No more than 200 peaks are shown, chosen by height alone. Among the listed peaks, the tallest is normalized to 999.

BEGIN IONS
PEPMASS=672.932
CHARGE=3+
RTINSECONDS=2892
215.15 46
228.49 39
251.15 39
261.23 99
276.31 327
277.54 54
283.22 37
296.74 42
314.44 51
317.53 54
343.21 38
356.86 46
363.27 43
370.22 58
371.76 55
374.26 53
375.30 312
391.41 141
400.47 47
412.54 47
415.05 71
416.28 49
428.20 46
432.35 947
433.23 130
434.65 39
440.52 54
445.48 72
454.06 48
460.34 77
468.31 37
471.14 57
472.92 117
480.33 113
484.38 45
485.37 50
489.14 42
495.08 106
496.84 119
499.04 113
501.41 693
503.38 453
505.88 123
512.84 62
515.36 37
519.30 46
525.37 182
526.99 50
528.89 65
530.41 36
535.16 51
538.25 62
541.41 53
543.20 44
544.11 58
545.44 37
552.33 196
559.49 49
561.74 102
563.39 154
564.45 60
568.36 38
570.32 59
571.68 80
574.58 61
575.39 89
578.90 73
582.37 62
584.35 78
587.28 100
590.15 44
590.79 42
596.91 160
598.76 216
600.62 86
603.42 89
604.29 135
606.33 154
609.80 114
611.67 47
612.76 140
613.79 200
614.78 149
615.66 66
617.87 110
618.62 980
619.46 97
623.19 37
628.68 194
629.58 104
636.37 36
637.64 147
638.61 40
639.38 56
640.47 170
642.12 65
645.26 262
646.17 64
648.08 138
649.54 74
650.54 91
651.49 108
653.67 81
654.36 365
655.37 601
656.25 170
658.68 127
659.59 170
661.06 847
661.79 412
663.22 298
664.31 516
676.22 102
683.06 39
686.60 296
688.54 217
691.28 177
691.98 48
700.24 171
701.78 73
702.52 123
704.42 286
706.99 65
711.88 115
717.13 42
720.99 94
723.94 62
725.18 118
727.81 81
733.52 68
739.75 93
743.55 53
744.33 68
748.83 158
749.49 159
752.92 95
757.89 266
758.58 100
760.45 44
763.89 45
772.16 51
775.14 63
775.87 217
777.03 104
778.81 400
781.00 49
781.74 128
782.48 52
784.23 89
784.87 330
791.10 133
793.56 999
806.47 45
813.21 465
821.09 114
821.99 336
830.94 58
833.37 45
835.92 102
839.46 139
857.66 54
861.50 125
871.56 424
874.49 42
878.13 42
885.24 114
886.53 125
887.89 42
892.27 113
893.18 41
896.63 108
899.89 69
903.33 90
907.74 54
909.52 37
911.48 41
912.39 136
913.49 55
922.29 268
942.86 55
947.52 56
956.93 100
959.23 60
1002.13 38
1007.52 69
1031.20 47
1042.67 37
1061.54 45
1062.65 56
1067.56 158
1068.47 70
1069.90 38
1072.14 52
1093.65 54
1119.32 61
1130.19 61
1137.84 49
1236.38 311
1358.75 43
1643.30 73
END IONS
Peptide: DYSM(+15.99)YDTDNDYDAGVTR
Chance of being right: 99%
Lower-ranked matches: nothing close
Modifications: oxidation on M4; Formula: C83H117N21O36S; Theoretical neutral mass: 2015.7691 Da; Share of listed intensity explained: 28%; From protein: ABC-type glycerol-3-phosphate transport system, substrate-binding protein (SAMN02745229_00490, A0A1M5T5D0); Residues: 373-389; Measured neutral mass: 2015.774 Da; Order taken from the database: D1-M4, T16-R17
Peak annotations: 251.15 a2+ | 276.31 y2+ | 375.30 y3+ | 391.41 y7++ | 432.35 y4+ | 433.23 y4+ iso1 | 503.38 y5+ | 505.88 y9++ | 552.33 b9-H2O++ | 563.39 y10++ | 609.80 b10-H2O++ | 613.79 y11++ | 618.62 b10++ or y6+ | 676.22 b5+ | 691.28 b11-H2O++ | 700.24 b11++ | 748.83 b12-H2O++ | 752.92 y13++ | 757.89 b12++ | 793.56 b13++ | 821.99 b14++ | 871.56 b15++ | 896.63 y8+ | 1236.38 b10+

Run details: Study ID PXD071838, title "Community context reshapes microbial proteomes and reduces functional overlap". The peptides result from digestion with trypsin. Dissociation method: CID. Fragments were measured at unit resolution, so match them within 0.5 m/z.